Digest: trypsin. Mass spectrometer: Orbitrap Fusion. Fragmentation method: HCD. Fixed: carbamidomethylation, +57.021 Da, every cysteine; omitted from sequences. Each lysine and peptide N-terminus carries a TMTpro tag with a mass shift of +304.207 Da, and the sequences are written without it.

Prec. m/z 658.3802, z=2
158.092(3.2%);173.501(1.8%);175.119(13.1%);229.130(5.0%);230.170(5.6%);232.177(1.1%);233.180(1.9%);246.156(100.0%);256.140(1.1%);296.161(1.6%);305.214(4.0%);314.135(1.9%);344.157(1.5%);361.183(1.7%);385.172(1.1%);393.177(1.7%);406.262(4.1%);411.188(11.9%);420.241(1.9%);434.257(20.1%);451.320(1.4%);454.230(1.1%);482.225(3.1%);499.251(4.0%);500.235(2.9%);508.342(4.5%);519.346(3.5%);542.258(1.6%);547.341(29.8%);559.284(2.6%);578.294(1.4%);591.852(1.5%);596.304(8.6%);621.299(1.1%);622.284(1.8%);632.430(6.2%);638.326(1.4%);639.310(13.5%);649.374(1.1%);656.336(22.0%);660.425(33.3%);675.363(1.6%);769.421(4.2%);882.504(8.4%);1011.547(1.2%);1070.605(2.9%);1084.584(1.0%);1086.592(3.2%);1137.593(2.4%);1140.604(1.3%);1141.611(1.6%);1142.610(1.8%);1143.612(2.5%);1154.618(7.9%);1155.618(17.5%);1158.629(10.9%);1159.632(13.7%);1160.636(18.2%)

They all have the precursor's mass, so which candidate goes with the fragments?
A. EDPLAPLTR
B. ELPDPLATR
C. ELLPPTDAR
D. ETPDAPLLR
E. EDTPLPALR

Option C.

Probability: 0.99
Matched peaks:
y2 246.156
b3 660.425
b2 547.341
y6 656.336
b1 434.257
y6-17 639.310
y1 175.119
internal PPTD 411.188
y8 882.504
a3 632.430
y2-17 229.130
y7 769.421
a1 406.262
cleaved tag 305.214
a2 519.346
y1-17 158.092
internal PPTDA 482.225
b7 1070.605
y5 559.284
internal PTD 314.135
y3 361.183
internal PPT 296.161
y5-17 542.258
y3-17 344.157
y6-18 638.326
prec-18^2+ 649.374
internal PTDA 385.172